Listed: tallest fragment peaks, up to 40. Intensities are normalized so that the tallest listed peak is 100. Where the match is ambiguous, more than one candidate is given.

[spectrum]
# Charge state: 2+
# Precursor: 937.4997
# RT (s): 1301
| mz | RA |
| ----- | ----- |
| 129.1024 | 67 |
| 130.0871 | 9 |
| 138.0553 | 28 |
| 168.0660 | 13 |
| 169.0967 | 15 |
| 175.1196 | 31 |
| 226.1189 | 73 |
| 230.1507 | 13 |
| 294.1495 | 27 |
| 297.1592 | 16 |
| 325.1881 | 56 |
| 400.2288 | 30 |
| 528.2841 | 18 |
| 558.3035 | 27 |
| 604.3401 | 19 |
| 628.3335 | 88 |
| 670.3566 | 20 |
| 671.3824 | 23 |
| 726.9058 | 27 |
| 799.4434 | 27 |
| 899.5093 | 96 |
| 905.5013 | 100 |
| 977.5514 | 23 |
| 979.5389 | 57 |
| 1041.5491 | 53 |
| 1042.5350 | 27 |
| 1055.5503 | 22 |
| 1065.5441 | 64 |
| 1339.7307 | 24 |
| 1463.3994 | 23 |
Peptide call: RKDSAIQQQVANLQM[Oxidation]K
Confidence: near certain
Alternative assignments: none in contention
Share of listed intensity explained: 41%
Bonds covered: 8 of 15
Species: Homo sapiens
Precursor neutral mass: 1872.985 Da
Residues whose order the peaks leave open: R1-D3, S4-A5, V10-N12, M15-K16
Explained peaks: 129.10 = y1-H2O, 130.09 = y1-NH3, 230.15 = y2-CH4SO, 294.15 = y2, 400.23 = b3, 528.28 = b9²⁺, 558.30 = b5, 604.34 = b11-H2O²⁺, 670.36 = b12²⁺, 671.38 = b6, 726.91 = b13²⁺, 799.44 = b7, 905.50 = precursor-CH4SO²⁺, 1055.55 = b9, 1339.73 = b12

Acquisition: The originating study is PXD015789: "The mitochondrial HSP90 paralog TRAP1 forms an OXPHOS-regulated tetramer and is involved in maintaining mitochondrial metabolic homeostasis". The sample material stems from Homo sapiens. Recorded for this sample: strain: HEK293T; material: mitochondrial lysate pull-down; treatment: bait: TRAP1 E115A/R402A (low ATPase). Peptides were produced with trypsin as the protease. The measurements used Q Exactive as the mass spectrometer and HCD for fragmentation.